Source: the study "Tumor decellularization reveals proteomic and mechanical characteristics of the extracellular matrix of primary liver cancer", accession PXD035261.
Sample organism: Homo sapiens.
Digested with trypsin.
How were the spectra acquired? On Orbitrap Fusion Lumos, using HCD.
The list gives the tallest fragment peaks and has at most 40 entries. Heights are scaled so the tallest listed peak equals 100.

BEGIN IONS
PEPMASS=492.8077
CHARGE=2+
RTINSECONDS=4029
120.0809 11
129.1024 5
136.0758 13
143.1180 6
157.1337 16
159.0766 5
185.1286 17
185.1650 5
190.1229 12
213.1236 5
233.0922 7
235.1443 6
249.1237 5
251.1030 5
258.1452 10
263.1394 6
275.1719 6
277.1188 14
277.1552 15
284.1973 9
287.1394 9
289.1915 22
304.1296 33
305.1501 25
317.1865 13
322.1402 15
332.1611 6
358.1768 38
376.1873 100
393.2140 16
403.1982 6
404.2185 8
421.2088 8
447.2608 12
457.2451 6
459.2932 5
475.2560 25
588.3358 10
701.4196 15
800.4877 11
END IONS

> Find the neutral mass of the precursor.
Using (m/z − 1.00728) × 2, the mass is 983.601 Da.

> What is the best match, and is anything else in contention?
ALVLELAKQ (prob. 0.99)

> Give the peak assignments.
185.1286 [b2]; 157.1337 [a2]; 701.4196 [y6]; 800.4877 [y7]; 588.3358 [y5]; 258.1452 [y2-NH3]; 284.1973 [b3]; 275.1719 [y2]; 459.2932 [y4]